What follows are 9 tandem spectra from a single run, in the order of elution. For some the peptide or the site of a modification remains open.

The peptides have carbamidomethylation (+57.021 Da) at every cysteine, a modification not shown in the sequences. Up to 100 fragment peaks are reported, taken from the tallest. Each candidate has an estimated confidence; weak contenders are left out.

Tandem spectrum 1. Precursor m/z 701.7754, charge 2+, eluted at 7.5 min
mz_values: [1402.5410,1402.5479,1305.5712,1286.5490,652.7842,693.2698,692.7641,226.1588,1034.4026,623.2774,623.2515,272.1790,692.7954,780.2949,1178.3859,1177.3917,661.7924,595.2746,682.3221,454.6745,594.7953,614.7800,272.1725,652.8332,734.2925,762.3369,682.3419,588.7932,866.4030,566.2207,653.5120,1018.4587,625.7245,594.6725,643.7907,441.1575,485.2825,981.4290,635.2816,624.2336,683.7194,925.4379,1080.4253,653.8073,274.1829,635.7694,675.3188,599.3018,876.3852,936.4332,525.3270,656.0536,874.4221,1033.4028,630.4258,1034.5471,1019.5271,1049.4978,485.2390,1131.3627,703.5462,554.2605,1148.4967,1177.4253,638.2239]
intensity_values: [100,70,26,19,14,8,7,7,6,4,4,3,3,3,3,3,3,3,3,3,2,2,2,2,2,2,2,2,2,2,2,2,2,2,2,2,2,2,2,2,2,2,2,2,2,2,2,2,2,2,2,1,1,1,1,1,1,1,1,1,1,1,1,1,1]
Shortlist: {"KPSGDS[Phospho]QPSS[Phospho]PR": 0.95}
Calculated monoisotopic mass: 1401.5327 Da
Backbone bonds with an ion: 4 of 11
Protein's organism: Homo sapiens
Peaks accounted for: 1402.5410 is parent, 652.7842 is parent-H3PO4²⁺, 693.2698 is parent-NH3²⁺, 692.7641 is parent-H2O²⁺, 226.1588 is b2, 623.2515 is y5, 780.2949 is b7, 1178.3859 is y10 iso1, 1177.3917 is y10, 682.3221 is b7-H3PO4, 272.1725 is y2, 734.2925 is y6-NH3, 866.4030 is b9-H3PO4, 1033.4028 is b10-H3PO4, 485.2390 is b5, 1131.3627 is b10, 554.2605 is b6-H3PO4

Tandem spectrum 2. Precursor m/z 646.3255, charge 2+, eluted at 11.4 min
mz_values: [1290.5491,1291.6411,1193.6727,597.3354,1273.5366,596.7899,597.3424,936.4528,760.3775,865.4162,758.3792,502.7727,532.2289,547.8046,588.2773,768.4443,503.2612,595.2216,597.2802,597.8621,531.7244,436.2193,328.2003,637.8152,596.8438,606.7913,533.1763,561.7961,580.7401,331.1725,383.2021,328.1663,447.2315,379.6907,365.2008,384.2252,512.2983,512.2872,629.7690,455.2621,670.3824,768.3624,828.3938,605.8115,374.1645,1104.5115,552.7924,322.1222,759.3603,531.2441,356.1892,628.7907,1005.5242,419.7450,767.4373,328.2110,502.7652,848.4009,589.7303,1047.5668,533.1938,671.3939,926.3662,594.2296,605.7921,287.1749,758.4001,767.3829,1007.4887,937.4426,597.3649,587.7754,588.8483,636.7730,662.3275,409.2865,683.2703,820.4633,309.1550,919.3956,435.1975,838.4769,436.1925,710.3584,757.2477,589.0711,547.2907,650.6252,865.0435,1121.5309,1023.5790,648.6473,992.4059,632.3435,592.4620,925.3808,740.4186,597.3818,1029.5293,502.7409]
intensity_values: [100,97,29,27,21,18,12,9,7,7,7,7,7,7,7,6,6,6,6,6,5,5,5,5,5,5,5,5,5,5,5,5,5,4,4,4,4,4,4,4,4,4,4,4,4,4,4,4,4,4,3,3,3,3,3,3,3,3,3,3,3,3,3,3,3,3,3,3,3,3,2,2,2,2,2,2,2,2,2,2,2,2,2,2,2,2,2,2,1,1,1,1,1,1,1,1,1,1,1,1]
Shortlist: {"VAGGAAPSKPAS[Phospho]AK": 0.75, "VAGGAAPS[Phospho]KPASAK": 0.20}
Protein's organism: Homo sapiens
Peaks accounted for under the best match: 1291.6411 is parent, 597.3354 is parent-H3PO4²⁺, 596.7899 is y13²⁺, 936.4528 is y9, 865.4162 is y8, 547.8046 is y13-H3PO4²⁺, 588.2773 is y13-NH3²⁺, 384.2252 is y8-H3PO4²⁺, 455.2621 is y5-H3PO4, 670.3824 is y7-H3PO4, 768.3624 is y7, 1104.5115 is y12-NH3, 356.1892 is b5, 419.7450 is y9-H3PO4²⁺, 767.4373 is y8-H3PO4, 1007.4887 is y10, 838.4769 is y9-H3PO4, 1121.5309 is y12

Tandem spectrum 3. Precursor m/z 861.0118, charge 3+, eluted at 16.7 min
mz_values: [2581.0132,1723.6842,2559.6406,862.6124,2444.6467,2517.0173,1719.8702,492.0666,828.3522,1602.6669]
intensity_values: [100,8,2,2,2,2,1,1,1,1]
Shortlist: {"M[Oxidation]GPSGGEGMEPERRDS[Phospho]QDGSSYR": 0.15, "MGPSGGEGM[Oxidation]EPERRDSQDGS[Phospho]SYR": 0.15, "M[Oxidation]GPSGGEGMEPERRDSQDGS[Phospho]SYR": 0.15, "M[Oxidation]GPSGGEGMEPERRDSQDGSS[Phospho]YR": 0.10}
Peaks accounted for under the best match: 2581.0132 is parent, 828.3522 is parent-H3PO4³⁺, 1602.6669 is b15

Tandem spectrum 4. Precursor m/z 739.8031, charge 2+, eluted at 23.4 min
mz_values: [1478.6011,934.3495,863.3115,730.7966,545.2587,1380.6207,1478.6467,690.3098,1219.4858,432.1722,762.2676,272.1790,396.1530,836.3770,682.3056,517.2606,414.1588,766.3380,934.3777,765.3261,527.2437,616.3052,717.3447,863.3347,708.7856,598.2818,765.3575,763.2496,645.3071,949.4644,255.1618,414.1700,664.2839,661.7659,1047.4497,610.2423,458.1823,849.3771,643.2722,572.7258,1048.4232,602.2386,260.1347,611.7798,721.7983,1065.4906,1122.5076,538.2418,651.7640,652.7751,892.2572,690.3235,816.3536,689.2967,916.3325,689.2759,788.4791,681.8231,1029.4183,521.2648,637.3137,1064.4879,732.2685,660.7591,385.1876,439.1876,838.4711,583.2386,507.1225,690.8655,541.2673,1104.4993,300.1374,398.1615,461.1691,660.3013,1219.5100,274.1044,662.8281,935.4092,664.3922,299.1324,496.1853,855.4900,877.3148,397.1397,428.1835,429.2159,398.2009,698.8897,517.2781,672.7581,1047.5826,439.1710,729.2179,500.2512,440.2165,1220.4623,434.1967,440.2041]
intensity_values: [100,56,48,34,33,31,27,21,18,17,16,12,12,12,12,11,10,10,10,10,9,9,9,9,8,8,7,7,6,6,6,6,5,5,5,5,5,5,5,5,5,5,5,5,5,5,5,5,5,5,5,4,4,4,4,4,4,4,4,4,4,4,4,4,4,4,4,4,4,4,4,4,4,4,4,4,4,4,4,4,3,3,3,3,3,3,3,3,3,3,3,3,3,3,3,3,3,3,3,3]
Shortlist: {"TGTGDIATCYS[Phospho]PR": 0.99}
Calculated monoisotopic mass: 1477.5909 Da
Backbone bonds with an ion: 9 of 12
Protein's organism: Homo sapiens
Peaks accounted for: 1478.6011 is parent, 934.3495 is y7, 863.3115 is y6, 730.7966 is parent-H2O²⁺, 545.2587 is b6, 1219.4858 is y10, 432.1722 is b5, 762.2676 is y5, 836.3770 is y7-H3PO4, 517.2606 is a6, 414.1588 is b5-H2O, 765.3261 is y6-H3PO4, 527.2437 is b6-H2O, 616.3052 is b7, 717.3447 is b8, 598.2818 is b7-H2O, 949.4644 is y8-H3PO4, 664.2839 is y5-H3PO4, 1047.4497 is y8, 610.2423 is y10²⁺, 572.7258 is y9-H2O²⁺, 602.2386 is y4, 611.7798 is y11-H3PO4²⁺, 1065.4906 is y9-H3PO4 iso1, 651.7640 is y11-H2O²⁺, 916.3325 is y7-H2O, 689.2759 is y12²⁺, 1029.4183 is y8-H2O, 1064.4879 is y9-H3PO4, 660.7591 is y11²⁺, 274.1044 is TGD internal, 299.1324 is b4-H2O, 496.1853 is ATCY internal, 439.1710 is y3

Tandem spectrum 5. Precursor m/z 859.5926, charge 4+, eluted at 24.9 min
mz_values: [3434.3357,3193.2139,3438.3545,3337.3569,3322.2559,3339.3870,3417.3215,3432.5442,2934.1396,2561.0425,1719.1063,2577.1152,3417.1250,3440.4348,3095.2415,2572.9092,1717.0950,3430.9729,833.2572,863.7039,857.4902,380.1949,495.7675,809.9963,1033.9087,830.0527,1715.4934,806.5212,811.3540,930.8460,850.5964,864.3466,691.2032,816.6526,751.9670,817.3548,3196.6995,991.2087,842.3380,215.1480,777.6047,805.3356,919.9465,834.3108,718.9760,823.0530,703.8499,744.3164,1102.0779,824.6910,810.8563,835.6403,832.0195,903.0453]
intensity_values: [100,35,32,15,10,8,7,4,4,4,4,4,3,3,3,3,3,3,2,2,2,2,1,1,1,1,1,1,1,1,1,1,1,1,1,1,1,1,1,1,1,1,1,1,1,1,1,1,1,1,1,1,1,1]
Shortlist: unknown

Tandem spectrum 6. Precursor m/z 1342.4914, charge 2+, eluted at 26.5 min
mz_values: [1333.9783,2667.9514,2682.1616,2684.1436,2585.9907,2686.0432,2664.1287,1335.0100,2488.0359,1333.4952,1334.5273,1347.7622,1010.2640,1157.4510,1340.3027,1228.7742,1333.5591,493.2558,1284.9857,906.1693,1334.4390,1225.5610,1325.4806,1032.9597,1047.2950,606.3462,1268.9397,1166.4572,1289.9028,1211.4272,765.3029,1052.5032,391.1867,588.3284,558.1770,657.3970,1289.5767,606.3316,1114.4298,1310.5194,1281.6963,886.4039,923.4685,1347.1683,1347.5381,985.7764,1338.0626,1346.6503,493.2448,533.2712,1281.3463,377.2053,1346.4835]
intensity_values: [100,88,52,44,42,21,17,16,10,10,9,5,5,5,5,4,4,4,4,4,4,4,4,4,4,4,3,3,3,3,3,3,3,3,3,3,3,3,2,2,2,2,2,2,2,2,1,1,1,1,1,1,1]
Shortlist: {"QQHVISTEEGDMMET[Phospho]NS[Phospho]TDDEK": 0.25, "QQHVISTEEGDMMETNS[Phospho]T[Phospho]DDEK": 0.15, "QQHVISTEEGDMMET[Phospho]NST[Phospho]DDEK": 0.15}
Peaks accounted for under the best match: 1333.9783 is parent-NH3²⁺, 1333.4952 is parent-H2O²⁺, 493.2558 is b4, 1052.5032 is b9, 391.1867 is y3, 588.3284 is b5-H2O, 606.3316 is b5, 923.4685 is b8

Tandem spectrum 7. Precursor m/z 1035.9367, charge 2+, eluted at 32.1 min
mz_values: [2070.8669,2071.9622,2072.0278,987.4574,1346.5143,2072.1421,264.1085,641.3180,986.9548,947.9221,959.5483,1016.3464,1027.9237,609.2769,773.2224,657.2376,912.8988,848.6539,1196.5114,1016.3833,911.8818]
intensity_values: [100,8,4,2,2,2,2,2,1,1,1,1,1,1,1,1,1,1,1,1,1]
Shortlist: {"NFMEST[Phospho]PEPRPNEWEK": 0.40, "NFMES[Phospho]TPEPRPNEWEK": 0.20}
Peaks accounted for under the best match: 2070.8669 is parent, 987.4574 is parent-H3PO4²⁺ iso1, 641.3180 is y10²⁺, 986.9548 is parent-H3PO4²⁺, 1016.3464 is b8, 773.2224 is b6-NH3

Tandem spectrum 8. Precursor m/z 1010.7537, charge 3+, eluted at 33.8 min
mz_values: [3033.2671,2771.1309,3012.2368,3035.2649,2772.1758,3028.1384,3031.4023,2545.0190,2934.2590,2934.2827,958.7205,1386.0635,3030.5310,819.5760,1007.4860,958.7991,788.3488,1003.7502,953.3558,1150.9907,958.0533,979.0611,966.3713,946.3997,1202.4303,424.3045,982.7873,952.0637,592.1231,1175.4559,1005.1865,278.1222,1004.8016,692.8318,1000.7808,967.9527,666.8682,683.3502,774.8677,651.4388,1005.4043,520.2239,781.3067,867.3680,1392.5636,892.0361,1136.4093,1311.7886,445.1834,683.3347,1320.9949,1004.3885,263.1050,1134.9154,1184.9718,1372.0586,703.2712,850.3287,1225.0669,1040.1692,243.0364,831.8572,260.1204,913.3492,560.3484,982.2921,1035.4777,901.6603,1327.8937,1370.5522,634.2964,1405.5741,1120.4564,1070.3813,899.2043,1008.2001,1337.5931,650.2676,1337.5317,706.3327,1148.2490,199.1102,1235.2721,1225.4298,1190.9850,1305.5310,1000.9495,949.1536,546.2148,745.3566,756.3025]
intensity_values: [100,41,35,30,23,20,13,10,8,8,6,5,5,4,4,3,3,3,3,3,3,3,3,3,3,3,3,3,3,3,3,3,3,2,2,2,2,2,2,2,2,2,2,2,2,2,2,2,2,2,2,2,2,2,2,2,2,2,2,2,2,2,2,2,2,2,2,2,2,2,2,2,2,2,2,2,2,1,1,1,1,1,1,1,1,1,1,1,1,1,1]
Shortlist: {"SATPEPVTDNRDVEDMELS[Phospho]DVEDDGSK": 0.50, "SATPEPVTDNRDVEDMELSDVEDDGS[Phospho]K": 0.05}
Peaks accounted for under the best match: 2771.1309 is y24, 2545.0190 is y22, 1386.0635 is y24²⁺, 958.0533 is y25³⁺, 260.1204 is b3, 1370.5522 is b24²⁺, 650.2676 is y6, 1337.5317 is y23²⁺, 1190.9850 is b21²⁺

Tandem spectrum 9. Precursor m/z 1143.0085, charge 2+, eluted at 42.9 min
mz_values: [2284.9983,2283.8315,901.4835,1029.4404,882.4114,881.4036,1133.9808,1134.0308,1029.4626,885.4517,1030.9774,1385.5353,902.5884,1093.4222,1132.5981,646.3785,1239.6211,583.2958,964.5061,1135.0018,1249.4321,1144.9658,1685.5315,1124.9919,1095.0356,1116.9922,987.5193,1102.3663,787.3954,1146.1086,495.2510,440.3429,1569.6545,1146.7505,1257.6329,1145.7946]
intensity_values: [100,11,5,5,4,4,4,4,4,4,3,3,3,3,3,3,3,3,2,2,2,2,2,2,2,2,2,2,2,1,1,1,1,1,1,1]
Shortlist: {"INPIYDALSYSS[Phospho]PSDSYQGK": 0.60, "INPIYDALSYS[Phospho]SPSDSYQGK": 0.20, "INPIYDALSY[Phospho]SSPSDSYQGK": 0.10}
Protein's organism: Homo sapiens
Peaks accounted for under the best match: 2284.9983 is parent, 1029.4404 is y18²⁺, 882.4114 is y8 iso1, 881.4036 is y8, 1385.5353 is y12, 987.5193 is b9, 787.3954 is b7, 495.2510 is y4, 1569.6545 is y14

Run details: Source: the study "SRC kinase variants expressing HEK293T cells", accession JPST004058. The sample was taken from Homo sapiens. Sample conditions: strain: HEK293T; material: cell lysate; extract: TiO2 phosphopeptide enrichment; genotype: GFP only (control). Digestion was done with trypsin.